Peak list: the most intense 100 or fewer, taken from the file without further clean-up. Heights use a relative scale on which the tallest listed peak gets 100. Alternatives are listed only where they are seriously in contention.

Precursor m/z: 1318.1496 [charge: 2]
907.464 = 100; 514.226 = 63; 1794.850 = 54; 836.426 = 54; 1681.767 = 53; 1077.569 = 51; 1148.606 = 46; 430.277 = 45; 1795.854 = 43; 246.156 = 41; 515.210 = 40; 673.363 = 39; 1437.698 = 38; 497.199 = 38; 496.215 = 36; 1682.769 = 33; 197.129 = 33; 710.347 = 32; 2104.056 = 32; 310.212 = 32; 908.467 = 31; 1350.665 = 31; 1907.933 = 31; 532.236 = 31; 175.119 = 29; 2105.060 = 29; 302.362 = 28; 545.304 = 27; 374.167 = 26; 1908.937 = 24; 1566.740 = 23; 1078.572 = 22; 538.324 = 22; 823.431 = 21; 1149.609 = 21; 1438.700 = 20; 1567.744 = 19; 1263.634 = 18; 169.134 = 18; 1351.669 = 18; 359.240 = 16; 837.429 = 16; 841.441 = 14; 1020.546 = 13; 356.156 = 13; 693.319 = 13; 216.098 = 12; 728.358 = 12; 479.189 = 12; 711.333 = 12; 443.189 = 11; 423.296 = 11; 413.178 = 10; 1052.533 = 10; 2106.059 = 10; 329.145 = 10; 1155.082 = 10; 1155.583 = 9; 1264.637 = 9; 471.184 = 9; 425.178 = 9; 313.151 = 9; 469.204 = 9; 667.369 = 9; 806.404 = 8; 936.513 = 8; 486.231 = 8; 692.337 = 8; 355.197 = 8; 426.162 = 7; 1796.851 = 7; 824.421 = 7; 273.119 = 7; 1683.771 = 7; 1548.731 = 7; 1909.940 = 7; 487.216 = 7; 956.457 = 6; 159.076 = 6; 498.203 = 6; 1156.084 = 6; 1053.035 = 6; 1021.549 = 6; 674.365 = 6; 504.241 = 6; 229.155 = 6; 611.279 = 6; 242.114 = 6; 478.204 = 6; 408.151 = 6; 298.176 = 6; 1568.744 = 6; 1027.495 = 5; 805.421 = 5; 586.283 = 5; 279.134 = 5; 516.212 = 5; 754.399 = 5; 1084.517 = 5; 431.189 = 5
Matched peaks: 175.119 (y1 +R) | 246.156 (y2 +A) | 359.240 (y3 +I) | 430.277 (y4 +A) | 545.304 (y5 +D) | 673.363 (y6 +Q) | 836.426 (y7 +Y) | 907.464 (y8 +A) | 1020.546 (y9 +I) | 1077.569 (y10 +G) | 1148.606 (y11 +A) | 1263.634 (y12 +D) | 1350.665 (y13 +S) | 1437.698 (y14 +S) | 1566.740 (y15 +E) | 1681.767 (y16 +D) | 1794.850 (y17 +L) | 1907.933 (y18 +I) | 2104.056 (y20 +PV) | 1052.533 (y20++) | 159.076 (b2 +AS) | 273.119 (b3 +N) | 374.167 (b4 +T) | 431.189 (b5 +G) | 532.236 (b6 +T) | 728.358 (b8 +PV) | 841.441 (b9 +I) | 1548.731 (y15-H2O) | 356.156 (b4-H2O) | 413.178 (b5-H2O) | 514.226 (b6-H2O) | 515.210 (b6-NH3) | 611.279 (b7-H2O) | 710.347 (b8-H2O) | 711.333 (b8-NH3) | 823.431 (b9-H2O) | 824.421 (b9-NH3) | 936.513 (b10-H2O) | 504.241 (a6) | 169.134 (internal PV-CO) | 197.129 (internal PV) | 216.098 (internal NT) | 298.176 (internal TPV) | 310.212 (internal PVI) | 355.197 (internal GTPV) | 423.296 (internal PVIL) | 538.324 (internal PVILD) | 667.369 (internal PVILDE) | 516.212 (b6-NH3 M+1) | 674.365 (y6 M+1) | 837.429 (y7 M+1) | 908.467 (y8 M+1) | 1021.549 (y9 M+1) | 1053.035 (y20++ M+1) | 1078.572 (y10 M+1) | 1149.609 (y11 M+1) | 1264.637 (y12 M+1) | 1351.669 (y13 M+1) | 1438.700 (y14 M+1) | 1567.744 (y15 M+1) | 1568.744 (y15 M+2) | 1682.769 (y16 M+1) | 1683.771 (y16 M+2) | 1795.854 (y17 M+1) | 1796.851 (y17 M+2) | 1908.937 (y18 M+1) | 1909.940 (y18 M+2) | 2105.060 (y20 M+1) | 2106.059 (y20 M+2)
Proposed peptides:
1. ASNTGTPVILDESSDAGIAYQDAIAR - 99%
Modifications: none
Monoisotopic mass: 2634.2773 Da
Bonds covered: 23 of 25
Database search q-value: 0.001
Protein match: Septum site-determining protein MinD (minD, A0A2S6EY78)
Organism: Legionella pneumophila
Measured neutral mass: 2634.285 Da

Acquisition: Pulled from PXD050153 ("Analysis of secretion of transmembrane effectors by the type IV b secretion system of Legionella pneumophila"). The biological source of the sample is Legionella pneumophila. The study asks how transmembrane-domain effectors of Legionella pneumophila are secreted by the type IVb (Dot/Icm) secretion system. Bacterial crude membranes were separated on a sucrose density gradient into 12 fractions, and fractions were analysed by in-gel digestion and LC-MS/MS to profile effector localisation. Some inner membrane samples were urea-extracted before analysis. Peptides were generated by digestion with trypsin. Setup: Q Exactive, HCD.